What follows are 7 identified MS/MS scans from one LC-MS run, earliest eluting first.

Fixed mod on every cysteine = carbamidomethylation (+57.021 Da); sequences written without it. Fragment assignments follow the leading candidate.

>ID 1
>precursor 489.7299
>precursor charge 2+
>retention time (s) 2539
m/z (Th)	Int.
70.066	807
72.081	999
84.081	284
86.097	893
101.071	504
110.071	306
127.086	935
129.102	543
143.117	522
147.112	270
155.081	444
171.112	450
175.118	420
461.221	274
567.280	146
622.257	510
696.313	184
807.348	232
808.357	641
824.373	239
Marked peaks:
- immonium P, 70.07
- immonium K-NH3, 84.08
- immonium Q, 101.07
- a2+, 127.09
- y1-H2O+, 129.10
- y1+, 147.11
- b2+, 155.08
- y8++, 461.22
- y5+, 567.28
- y6+, 696.31
- y7-NH3+, 807.35
- y7+, 824.37
Sequence: GPQEFSGEK (prob. 99%)
Mods: none | Theoretical neutral mass: 977.4454 Da | Intensity explained: 51% | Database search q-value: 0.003

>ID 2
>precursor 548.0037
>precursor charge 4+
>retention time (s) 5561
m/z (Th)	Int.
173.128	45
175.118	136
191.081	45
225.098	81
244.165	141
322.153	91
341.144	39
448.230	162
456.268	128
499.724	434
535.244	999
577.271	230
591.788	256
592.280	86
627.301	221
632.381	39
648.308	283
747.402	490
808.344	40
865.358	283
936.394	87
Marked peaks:
- y1+, 175.12
- b2+, 225.10
- b3+, 322.15
- int. QDP, 341.14
- y3+, 448.23
- b9++, 499.72
- b10++, 535.24
- y4+, 577.27
- b11++, 591.79
- b12++, 627.30
- y5+, 648.31
- y6+, 808.34
- y7+, 865.36
- y8+, 936.39
Sequence: HSPAHQDPQALAAGCAEWSR (prob. 99%)
Mods: only the fixed ones | Theoretical neutral mass: 2187.9868 Da | Intensity explained: 77% | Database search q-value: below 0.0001

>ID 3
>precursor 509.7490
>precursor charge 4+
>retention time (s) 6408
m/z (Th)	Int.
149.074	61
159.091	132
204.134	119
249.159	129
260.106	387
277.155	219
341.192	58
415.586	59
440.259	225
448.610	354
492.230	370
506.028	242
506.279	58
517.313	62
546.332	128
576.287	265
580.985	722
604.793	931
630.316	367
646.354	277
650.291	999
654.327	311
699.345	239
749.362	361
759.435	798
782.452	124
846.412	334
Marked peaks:
- immonium W, 159.09
- y2+, 204.13
- y3+, 341.19
- y4+, 440.26
- y9++, 492.23
- y11++, 576.29
- y12++, 604.79
- y13++, 654.33
- y7+, 699.35
- y8+, 846.41
Sequence: AGNWQATVGPAHFGSDVHGK (prob. 90%)
Mods: none | Theoretical neutral mass: 2034.9660 Da | Intensity explained: 36% | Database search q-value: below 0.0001

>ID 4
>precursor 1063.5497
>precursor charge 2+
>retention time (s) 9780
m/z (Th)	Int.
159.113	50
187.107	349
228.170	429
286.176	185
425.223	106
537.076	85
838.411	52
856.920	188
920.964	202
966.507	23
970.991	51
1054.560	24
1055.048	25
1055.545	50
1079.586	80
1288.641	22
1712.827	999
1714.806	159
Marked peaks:
- a2+, 159.11
- b2+, 187.11
- int. VK, 228.17
- b3+, 286.18
- y3+, 425.22
- y7+, 838.41
- y15++, 856.92
- y16++, 920.96
- y8+, 966.51
- y9+, 1079.59
- y15+, 1712.83
Sequence: SVVKPNSYGDIKNLADFMK (prob. 90%)
Mods: none | Theoretical neutral mass: 2125.0878 Da | Intensity explained: 87% | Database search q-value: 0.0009

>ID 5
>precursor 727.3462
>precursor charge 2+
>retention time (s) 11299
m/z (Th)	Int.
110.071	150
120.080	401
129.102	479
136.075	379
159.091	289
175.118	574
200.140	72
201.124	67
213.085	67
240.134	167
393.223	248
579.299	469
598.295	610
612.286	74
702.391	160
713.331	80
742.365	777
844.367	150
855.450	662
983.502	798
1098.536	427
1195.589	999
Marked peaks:
- immonium F, 120.08
- immonium Y, 136.08
- immonium W, 159.09
- y1+, 175.12
- int. PD, 213.09
- y3+, 393.22
- y4+, 579.30
- y10++, 598.30
- y5+, 742.37
- y6+, 855.45
- y8+, 983.50
- y9+, 1098.54
- y10+, 1195.59
Sequence: GSNPDGALYWFAR (prob. 99%)
Mods: none | Theoretical neutral mass: 1452.6786 Da | Intensity explained: 83% | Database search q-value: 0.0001

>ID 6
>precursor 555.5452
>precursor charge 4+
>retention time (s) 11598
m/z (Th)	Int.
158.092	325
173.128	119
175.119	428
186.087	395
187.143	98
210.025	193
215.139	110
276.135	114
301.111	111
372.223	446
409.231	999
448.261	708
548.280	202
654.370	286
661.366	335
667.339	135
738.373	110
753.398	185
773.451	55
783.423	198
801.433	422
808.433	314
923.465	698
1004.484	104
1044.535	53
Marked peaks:
- y1-NH3+, 158.09
- y1+, 175.12
- int. AGF, 276.14
- y3+, 409.23
- b6+, 654.37
- y6+, 783.42
- b7+, 801.43
- y8+, 1044.54
Sequence: LRQQAGFVFQNFNLFPHR (prob. 90%)
Mods: none | Theoretical neutral mass: 2218.1548 Da | Intensity explained: 40% | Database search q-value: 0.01

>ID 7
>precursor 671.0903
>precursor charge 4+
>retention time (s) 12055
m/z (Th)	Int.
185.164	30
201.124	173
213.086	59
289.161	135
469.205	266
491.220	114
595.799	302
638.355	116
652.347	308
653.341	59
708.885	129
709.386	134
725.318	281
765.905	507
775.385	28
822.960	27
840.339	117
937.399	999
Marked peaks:
- a2+, 185.16
- int. LS, 201.12
- int. PD, 213.09
- y3+, 289.16
- y9++, 469.21
- y5+, 491.22
- b11++, 595.80
- b12++, 652.35
- b13++, 708.89
- b13++ isotope, 709.39
- y7+, 725.32
- b14++, 765.91
- y8+, 840.34
- y9+, 937.40
Sequence: VLDLSHTHVMGILNITPDSFSDGGR (prob. 90%)
Mods: none | Theoretical neutral mass: 2680.3279 Da | Intensity explained: 94% | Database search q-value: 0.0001

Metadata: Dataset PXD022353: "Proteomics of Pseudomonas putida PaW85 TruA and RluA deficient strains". The specimen is from Pseudomonas putida KT2440. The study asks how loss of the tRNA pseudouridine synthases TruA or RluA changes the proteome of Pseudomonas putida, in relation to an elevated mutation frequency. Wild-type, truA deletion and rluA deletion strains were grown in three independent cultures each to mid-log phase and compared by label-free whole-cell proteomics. Recorded for this sample: strain: PaW85 (KT2440 isogenic); material: whole cells; genotype: wild type; medium: M9 glucose + casamino acids; time: mid-log phase. Digestion protease: trypsin. Acquired on LTQ Orbitrap XL.